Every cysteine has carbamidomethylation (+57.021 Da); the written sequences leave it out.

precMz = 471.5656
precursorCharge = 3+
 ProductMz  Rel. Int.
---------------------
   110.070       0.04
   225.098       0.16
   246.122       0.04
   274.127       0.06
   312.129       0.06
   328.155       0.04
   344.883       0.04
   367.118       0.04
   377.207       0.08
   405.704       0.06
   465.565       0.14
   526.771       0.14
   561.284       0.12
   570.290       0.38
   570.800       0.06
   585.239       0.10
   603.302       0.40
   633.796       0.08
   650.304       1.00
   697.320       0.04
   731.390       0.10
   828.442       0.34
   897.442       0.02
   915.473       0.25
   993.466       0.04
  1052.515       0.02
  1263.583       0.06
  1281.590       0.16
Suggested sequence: ICSHSPKPETEK (confidence 99%)
Modifications: only the fixed ones
Calculated monoisotopic mass: 1411.6766 Da
Error: -1.1 ppm
Intensity explained: 91%
Bond coverage: 9 of 11
Measured neutral mass: 1411.675 Da
Order taken from the database: P8-E9, T10-E11
Fragment assignments:
377.207: y3 +TEK
603.302: y5 +PE
731.390: y6 +K
828.442: y7 +P
915.473: y8 +S
526.771: y9²⁺ +H
570.290: y10²⁺ +S
650.304: y11²⁺ +C
274.127: b2 +IC
585.239: b5 +SHS
405.704: b7²⁺ +PK
633.796: b11²⁺
561.284: y10-H2O²⁺
1281.590: y11-H2O
246.122: a2
465.565: precursor-H2O³⁺
225.098: int. SH
312.129: int. SHS
110.070: imm(H)

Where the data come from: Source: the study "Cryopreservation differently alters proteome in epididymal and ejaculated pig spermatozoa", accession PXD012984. In terms of species, the sample is from Sus scrofa domesticus. Sample details: material: spermatozoa. Proteins were subjected to digestion with trypsin. Analysis was carried out on TripleTOF 5600.